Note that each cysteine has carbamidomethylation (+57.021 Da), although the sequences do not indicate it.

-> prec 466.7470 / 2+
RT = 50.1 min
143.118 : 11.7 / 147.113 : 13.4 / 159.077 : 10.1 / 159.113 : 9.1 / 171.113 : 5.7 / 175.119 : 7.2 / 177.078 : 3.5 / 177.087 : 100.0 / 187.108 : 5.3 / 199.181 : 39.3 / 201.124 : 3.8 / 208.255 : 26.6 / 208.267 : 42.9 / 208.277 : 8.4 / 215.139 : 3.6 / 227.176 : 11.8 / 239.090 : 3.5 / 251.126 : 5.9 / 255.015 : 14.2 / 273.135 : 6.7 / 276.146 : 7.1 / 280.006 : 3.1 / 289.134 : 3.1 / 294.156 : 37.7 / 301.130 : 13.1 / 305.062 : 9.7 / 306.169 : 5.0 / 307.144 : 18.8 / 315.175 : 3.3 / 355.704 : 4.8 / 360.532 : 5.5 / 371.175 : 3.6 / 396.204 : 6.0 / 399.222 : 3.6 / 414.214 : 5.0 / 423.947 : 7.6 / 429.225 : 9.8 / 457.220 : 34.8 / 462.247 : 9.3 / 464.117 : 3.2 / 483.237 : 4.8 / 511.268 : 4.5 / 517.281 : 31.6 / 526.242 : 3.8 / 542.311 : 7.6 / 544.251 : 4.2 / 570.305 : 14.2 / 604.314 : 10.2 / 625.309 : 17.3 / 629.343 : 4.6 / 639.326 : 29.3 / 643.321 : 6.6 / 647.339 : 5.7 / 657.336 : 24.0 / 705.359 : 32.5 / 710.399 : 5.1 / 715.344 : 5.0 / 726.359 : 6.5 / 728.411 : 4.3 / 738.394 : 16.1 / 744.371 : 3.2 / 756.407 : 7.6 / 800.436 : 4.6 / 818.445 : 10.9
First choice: GVHYISVSA
ID confidence: 0.98
Modifications: none
Formula: C42H65N11O13
Calculated mass: 931.4763 Da
Error: +3.3 ppm
Protein's organism: Mus musculus
Precursor neutral mass: 931.479 Da
Order not shown by the fragments: G1-H3, S8-A9
Matched peaks:
177.087,y2
294.156,b3
457.220,b4
570.305,b5
657.336,b6
756.407,b7
159.077,y2-H2O
429.225,y8-H2O²⁺
276.146,b3-H2O
738.394,b7-H2O
542.311,a5
629.343,a6
728.411,a7
414.214,int. HYI

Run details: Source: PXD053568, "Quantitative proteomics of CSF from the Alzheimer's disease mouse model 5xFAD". The analysed material came from Mus musculus. The study tests how amyloid pathology in the 5xFAD Alzheimer's disease mouse model changes the cerebrospinal fluid proteome, using an improved CSF collection method. CSF from 7-month-old 5xFAD mice and wild-type littermates (n = 5 each) was analysed by label-free LC-MS/MS with both data-dependent and data-independent acquisition. Experimental condition: material: cerebrospinal fluid. Digested with trypsin. Acquisition details: instrument Q Exactive HF, fragmentation HCD.